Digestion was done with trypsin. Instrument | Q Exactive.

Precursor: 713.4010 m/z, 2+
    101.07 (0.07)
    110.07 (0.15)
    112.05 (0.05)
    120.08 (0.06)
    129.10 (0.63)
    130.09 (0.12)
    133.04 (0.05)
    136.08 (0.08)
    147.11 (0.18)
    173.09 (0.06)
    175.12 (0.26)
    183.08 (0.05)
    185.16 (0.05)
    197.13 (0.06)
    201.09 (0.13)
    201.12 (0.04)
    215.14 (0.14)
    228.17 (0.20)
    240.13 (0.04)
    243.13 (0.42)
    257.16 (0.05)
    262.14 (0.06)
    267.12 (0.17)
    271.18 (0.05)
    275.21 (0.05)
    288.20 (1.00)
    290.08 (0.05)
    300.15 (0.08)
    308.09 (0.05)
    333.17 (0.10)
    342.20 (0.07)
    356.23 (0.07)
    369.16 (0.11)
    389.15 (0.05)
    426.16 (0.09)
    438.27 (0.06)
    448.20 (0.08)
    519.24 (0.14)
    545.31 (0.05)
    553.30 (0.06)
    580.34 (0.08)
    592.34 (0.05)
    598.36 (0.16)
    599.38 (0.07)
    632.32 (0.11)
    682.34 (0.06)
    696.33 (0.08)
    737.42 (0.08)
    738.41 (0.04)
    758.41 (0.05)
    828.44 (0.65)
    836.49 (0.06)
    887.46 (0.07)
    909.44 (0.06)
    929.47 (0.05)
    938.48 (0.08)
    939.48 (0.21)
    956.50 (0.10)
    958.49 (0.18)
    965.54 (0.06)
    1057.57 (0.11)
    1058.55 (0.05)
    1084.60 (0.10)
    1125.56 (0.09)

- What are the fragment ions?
  imm(Q) (101.07); y1-H2O (129.10); y1-NH3 (130.09); y1 (147.11); a2 (215.14); b2 (243.13); y2 (262.14); int IAD (300.15); y3 (333.17); b3 (342.20); int VKQ (356.23); int QPVI (438.27); y4 (448.20); y5 (519.24); b5-H2O (580.34); y11++ (592.34); b5 (598.36); y6 (632.32); y8 (828.44); y9-H2O (938.48); y9-NH3 (939.48); y9 (956.50); y10 (1084.60)

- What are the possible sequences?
  - LEVKQPVIADADK [0.99]